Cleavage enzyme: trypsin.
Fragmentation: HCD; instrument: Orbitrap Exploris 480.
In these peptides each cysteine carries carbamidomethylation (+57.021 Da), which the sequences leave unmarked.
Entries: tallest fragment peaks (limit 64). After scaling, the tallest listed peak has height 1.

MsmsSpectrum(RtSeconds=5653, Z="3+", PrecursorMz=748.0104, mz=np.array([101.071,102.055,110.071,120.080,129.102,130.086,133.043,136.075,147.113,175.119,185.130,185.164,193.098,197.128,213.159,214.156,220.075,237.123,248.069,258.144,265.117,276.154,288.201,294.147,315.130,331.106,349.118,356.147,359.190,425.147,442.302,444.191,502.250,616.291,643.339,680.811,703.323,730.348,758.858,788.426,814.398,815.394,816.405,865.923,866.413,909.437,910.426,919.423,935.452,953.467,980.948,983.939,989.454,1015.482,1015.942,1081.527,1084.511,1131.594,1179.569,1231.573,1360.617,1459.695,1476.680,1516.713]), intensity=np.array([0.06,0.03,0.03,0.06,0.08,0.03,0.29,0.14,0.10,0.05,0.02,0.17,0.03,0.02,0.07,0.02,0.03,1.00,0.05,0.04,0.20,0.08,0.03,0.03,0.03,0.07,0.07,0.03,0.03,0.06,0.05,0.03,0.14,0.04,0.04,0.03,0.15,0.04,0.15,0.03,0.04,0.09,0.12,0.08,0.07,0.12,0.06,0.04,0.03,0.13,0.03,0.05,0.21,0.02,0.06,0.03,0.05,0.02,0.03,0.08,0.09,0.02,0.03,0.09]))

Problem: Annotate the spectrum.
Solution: 102.055 Imm-E; 110.071 Imm-H; 120.080 Imm-F; 129.102 y1-H2O; 130.086 y1-NH3; 133.043 Imm-C(cam); 136.075 Imm-Y; 147.113 y1; 220.075 internal CS-CO; 237.123 a2; 248.069 internal CS; 258.144 y2-H2O; 265.117 b2; 276.154 y2; 331.106 internal CST-H2O; 349.118 internal CST; 356.147 internal PEE; 359.190 internal STLG; 425.147 b3; 502.250 y4; 616.291 y5; 680.811 y11^2+; 703.323 y6; 730.348 y12^2+; 758.858 y13^2+; 815.394 y14^2+; 816.405 y7; 865.923 y15^2+; 909.437 y16^2+; 919.423 b16^2+; 935.452 y8-H2O; 953.467 y8; 980.948 y17-NH3^2+; 983.939 b17^2+; 989.454 y17^2+; 1084.511 y9; 1231.573 y10; 1360.617 y11; 1459.695 y12; 1516.713 y13

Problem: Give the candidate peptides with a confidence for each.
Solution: TYCSTLGVEFMHISNPEEK (99%)